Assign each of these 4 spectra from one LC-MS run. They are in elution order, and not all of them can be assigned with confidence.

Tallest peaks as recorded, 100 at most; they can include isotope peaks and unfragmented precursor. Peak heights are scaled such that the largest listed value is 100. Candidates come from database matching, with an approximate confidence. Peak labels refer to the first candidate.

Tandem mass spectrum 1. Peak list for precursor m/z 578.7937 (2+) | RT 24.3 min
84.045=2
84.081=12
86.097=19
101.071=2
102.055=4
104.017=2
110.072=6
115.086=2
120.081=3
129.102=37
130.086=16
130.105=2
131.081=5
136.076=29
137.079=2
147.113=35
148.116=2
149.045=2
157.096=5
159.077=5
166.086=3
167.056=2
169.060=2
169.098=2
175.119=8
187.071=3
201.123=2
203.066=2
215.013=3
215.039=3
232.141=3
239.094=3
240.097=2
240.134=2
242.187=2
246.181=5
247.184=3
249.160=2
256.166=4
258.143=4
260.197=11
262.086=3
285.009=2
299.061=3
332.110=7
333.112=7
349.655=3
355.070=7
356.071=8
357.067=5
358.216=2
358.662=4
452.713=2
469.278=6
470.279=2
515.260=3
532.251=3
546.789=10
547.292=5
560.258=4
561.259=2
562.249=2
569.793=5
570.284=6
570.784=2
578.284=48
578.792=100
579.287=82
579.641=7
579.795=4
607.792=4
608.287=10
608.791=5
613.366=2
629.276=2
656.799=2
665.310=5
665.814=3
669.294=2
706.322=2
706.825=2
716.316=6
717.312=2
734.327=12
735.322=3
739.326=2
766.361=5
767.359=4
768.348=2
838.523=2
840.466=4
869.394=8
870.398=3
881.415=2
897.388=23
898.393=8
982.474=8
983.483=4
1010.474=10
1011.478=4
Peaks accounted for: 578.792 is precursor^2, 129.102 is y1-H2O, 147.113 is y1, 136.076 is immonium Y, 897.388 is b8, 86.097 is immonium L/I, 130.086 is y1-NH3, 734.327 is b7, 84.081 is immonium K-NH3, 260.197 is y2, 1010.474 is b9, 982.474 is y9-H2O, 898.393 is b8 M+1, 869.394 is a8, 570.284 is precursor-NH3^2, 716.316 is b7-H2O, 569.793 is precursor-H2O^2, 1011.478 is b9 M+1, 560.258 is b5, 358.662 is b7-H2O^2, 983.483 is y9-H2O M+1, 870.398 is a8 M+1, 242.187 is y2-H2O, 561.259 is b5 M+1, 570.784 is precursor-NH3^2 M+1, 130.105 is y1-H2O M+1, 148.116 is y1 M+1, 137.079 is immonium Y M+1, 629.276 is b6-H2O
Peptide call: RC(+71.04)SAASSYLK
Certainty: favoured
Measured neutral mass: 1155.573 Da

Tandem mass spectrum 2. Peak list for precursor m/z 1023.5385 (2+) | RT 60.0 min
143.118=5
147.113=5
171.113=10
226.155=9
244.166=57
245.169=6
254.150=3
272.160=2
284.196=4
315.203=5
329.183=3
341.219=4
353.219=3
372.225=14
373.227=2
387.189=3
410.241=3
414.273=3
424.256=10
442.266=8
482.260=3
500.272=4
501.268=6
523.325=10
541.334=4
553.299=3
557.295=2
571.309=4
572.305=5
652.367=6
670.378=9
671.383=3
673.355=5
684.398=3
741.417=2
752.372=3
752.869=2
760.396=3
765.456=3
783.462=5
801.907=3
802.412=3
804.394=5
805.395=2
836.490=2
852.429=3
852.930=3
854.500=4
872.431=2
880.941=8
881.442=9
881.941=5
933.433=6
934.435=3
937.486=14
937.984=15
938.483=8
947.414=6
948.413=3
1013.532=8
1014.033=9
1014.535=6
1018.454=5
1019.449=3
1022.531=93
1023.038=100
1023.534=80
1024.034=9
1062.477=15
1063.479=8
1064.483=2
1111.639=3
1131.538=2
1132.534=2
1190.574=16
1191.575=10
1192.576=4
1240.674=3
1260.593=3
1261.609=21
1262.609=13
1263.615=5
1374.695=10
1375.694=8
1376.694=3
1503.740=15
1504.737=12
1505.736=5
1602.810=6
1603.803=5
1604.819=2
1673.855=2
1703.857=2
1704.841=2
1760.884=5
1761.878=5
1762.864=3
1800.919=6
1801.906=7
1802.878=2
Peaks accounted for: 1023.038 is precursor^2 M+1, 1022.531 is precursor^2, 1023.534 is precursor^2 M+2, 244.166 is y2, 1261.609 is y12, 1190.574 is y11, 937.984 is y18^2 M+1, 1503.740 is y14, 1062.477 is y10, 372.225 is y4, 937.486 is y18^2, 1262.609 is y12 M+1, 1504.737 is y14 M+1, 1374.695 is y13, 171.113 is b2, 424.256 is b5-H2O, 1191.575 is y11 M+1, 523.325 is b6-H2O, 881.442 is y17^2 M+1, 670.378 is b7, 1024.034 is precursor^2 M+3, 226.155 is y2-H2O, 1014.033 is precursor-H2O^2 M+1, 880.941 is y17^2, 938.483 is y18^2 M+2, 1375.694 is y13 M+1, 1013.532 is precursor-H2O^2, 1063.479 is y10 M+1, 442.266 is b5, 245.169 is y2 M+1, 933.433 is y9, 1800.919 is b18, 1602.810 is y15, 1014.535 is precursor-H2O^2 M+2, 501.268 is y5, 652.367 is b7-H2O, 143.118 is a2, 804.394 is y8, 1761.878 is y17 M+1, 1760.884 is y17, 572.305 is y6, 1603.803 is y15 M+1, 1505.736 is y14 M+2, 881.941 is y17^2 M+2, 783.462 is b8, 673.355 is y7, 315.203 is y3, 1263.615 is y12 M+2, 147.113 is y1, 854.500 is b9, 341.219 is b4, 284.196 is b3, 541.334 is b6, 1192.576 is y11 M+2, 329.183 is int AKE, 1111.639 is b11, 801.907 is y15^2, 852.930 is y16^2 M+1, 1240.674 is b12, 852.429 is y16^2, 671.383 is b7 M+1, 802.412 is y15^2 M+1, 765.456 is b8-H2O, 254.150 is int IGT-H2O, 752.372 is y14^2, 387.189 is int KEE, 1376.694 is y13 M+2, 414.273 is a5, 934.435 is y9 M+1, 836.490 is b9-H2O, 1064.483 is y10 M+2, 373.227 is y4 M+1, 272.160 is int IGT, 805.395 is y8 M+1, 1703.857 is y16, 1604.819 is y15 M+2, 872.431 is y17-NH3^2, 752.869 is y14^2 M+1
Peptide call: AVIGTVELAKEEMTAEGAPK with an M+2 precursor
Certainty: secure
Source protein: Eukaryotic elongation factor-1 B gamma (EEF1Bgamma, D7G6C4) | Measured neutral mass: 2045.062 Da (M+2 peak) | Stretches of unproven order: A1-V2

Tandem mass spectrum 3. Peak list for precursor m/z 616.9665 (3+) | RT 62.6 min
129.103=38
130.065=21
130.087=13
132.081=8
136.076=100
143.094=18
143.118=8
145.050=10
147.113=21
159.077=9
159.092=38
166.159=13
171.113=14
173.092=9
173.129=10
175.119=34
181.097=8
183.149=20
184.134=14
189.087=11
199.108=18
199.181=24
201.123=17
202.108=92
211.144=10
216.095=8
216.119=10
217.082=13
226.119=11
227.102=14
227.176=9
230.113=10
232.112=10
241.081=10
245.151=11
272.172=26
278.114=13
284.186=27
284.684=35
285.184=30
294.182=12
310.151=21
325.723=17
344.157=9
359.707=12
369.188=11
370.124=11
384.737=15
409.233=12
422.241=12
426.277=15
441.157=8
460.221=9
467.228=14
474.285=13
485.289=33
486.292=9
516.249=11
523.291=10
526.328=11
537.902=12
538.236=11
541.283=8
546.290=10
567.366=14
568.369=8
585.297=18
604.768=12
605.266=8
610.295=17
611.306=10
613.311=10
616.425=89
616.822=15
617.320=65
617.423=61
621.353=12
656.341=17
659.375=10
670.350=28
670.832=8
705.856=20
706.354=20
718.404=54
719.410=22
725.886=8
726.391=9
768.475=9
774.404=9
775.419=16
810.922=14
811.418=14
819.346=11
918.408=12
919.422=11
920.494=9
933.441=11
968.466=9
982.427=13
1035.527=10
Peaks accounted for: 136.076 is immonium Y, 129.103 is y1-H2O, 199.181 is a2, 147.113 is y1, 585.297 is y4, 656.341 is y5, 982.427 is y7, 130.087 is y1-NH3, 604.768 is y9^2, 422.241 is y3, 294.182 is y2, 227.176 is b2, 605.266 is y9^2 M+1
Peptide call: LINTGAAPEYM(+31.99)AYQFK
Certainty: favoured
Measured neutral mass: 1847.878 Da

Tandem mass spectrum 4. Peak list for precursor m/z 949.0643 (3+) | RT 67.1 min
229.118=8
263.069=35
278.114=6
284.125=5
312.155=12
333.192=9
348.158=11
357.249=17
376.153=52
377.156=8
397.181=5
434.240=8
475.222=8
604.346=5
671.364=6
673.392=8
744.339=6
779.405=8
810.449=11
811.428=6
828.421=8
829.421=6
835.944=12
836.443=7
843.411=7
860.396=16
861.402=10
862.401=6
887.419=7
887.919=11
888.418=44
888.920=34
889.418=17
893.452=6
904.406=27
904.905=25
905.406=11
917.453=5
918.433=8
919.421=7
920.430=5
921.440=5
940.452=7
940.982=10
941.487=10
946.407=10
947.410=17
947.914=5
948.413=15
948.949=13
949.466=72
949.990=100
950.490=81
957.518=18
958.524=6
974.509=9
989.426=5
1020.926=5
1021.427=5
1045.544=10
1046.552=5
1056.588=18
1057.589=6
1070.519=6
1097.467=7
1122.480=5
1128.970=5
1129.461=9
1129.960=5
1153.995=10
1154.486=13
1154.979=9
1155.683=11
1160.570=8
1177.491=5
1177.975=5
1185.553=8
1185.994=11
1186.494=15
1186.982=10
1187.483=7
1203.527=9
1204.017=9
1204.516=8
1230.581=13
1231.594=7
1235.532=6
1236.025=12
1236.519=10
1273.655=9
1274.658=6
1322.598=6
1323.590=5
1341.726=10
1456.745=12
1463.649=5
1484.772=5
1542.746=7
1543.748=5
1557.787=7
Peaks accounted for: 376.153 is b3, 263.069 is b2, 1186.494 is y20^2 M+1, 312.155 is b3-CH4SO, 1236.025 is y21^2 M+1, 1185.994 is y20^2, 348.158 is a3, 946.407 is y16-H2O^2, 1236.519 is y21^2 M+2, 333.192 is y2, 377.156 is b3 M+1, 434.240 is y3, 1185.553 is y10, 475.222 is b4, 1235.532 is y21^2, 1322.598 is y11, 1070.519 is y9, 1177.491 is y20-NH3^2, 1128.970 is y19^2, 1020.926 is y17^2, 1021.427 is y17^2 M+1, 604.346 is y5, 1323.590 is y11 M+1
Peptide call: M(+15.99)DIVNSEMGYM(+31.99)GFHDSESYGLTWK
Certainty: uncertain
Could also be: M(+15.99)DIVNSEM(+31.99)GYMGFHDSESYGLTWK [uncertain]
Source protein: Mannuronan C-5-epimerase (MEP2, D8LD45) | Measured neutral mass: 2844.171 Da

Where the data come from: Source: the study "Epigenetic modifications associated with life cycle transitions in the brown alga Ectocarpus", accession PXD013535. The sample was sourced from Ectocarpus siliculosus. Sample details: strain: Ec32; material: histones from isolated nuclei; extract: acid-extracted histones, SDS-PAGE gel band, protease digest. Cleaved with trypsin. MS instrument: Q Exactive HF-X | fragmentation: HCD.